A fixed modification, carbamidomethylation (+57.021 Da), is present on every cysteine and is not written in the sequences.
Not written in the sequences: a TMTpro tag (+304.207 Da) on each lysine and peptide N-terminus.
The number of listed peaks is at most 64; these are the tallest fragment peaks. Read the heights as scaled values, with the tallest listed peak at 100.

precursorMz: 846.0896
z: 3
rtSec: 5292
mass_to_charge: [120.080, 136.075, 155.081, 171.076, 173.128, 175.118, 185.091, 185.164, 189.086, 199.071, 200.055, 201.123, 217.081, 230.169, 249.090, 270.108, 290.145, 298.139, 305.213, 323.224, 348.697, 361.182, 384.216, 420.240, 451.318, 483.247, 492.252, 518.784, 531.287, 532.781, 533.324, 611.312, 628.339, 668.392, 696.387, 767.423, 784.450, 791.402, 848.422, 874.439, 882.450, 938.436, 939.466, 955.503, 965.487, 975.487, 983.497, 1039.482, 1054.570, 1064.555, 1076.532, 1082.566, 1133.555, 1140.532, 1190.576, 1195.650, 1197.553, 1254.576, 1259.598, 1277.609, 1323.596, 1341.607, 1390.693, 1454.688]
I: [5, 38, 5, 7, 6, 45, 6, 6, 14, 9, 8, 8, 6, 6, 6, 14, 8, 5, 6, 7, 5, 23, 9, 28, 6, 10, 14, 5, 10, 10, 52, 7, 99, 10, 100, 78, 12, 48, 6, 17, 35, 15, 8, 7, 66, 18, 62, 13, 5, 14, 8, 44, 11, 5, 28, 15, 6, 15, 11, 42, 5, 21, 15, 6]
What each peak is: y1 = 175.118; y2 = 290.145; y3 = 361.182; y5 = 531.287; y6 = 628.339; y7 = 791.402; y8 = 938.436; y9 = 1039.482; y10 = 1140.532; y11 = 1197.553; y12 = 1254.576; y13 = 1341.607; y14 = 1454.688; b1 = 420.240; b2 = 533.324; b3 = 696.387; b4 = 767.423; b5 = 882.450; b6 = 983.497; b7 = 1082.566; b8 = 1195.650; y6-NH3 = 611.312; y8-CH4SO = 874.439; y9-CH4SO = 975.487; y10-CH4SO = 1076.532; y11-CH4SO = 1133.555; y12-CH4SO = 1190.576; y13-CH4SO = 1277.609; y13-H2O = 1323.596; y14-CH4SO = 1390.693; b6-H2O = 965.487; b7-H2O = 1064.555; a3 = 668.392; a6 = 955.503; a7 = 1054.570; int PG = 155.081; int TV-CO = 173.128; int N[Deamidated]T-CO = 189.086; int N[Deamidated]T-H2O = 199.071; int TV = 201.123; int N[Deamidated]T = 217.081; int TM[Oxidation] = 249.090; immonium Y = 136.075; whole tag = 305.213
Putative IDs:
1. DLYAN[Deamidated]TVLSGGTTM[Oxidation]YPGIADR [confident, 99%]
Theoretical neutral mass: 2535.2488 Da; Error: -0.7 ppm; Share of listed intensity explained: 87%; Bonds covered: 19 of 20; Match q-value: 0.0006; Measured neutral mass: 2535.247 Da; Order not fixed by the main ion series: G17-I18

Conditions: The sample analysed here came from Homo sapiens. Proteins were subjected to digestion with trypsin. Mass spectrometer Orbitrap Exploris 480, fragmentation HCD.